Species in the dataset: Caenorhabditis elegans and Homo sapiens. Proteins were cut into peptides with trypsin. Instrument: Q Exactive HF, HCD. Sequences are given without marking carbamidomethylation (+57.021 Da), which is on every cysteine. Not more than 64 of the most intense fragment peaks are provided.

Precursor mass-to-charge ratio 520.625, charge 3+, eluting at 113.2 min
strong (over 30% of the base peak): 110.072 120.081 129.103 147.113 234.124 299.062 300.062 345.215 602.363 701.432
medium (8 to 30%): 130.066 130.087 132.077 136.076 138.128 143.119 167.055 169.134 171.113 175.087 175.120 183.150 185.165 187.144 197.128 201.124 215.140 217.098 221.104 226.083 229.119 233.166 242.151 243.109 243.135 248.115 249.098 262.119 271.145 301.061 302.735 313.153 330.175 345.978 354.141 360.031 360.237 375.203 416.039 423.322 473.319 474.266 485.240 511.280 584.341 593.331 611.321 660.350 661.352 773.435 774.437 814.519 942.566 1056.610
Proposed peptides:
1. NFIENQLVEIGRK: 0.99
Mods: none | Formula: C69H114N20O21 | Monoisotopic mass: 1558.8467 Da | Protein: Large ribosomal subunit protein mL43 (mrpl-34, O02220)
Peak labels:
120.08,F immonium
129.10,y1-H2O
130.09,y1-NH3
147.11,y1
234.12,a2
262.12,b2
360.24,y3
375.20,b3
473.32,y4
485.24,internal-IENQ
593.33,y10 2+
602.36,y5
701.43,y6
814.52,y7
942.57,y8
1056.61,y9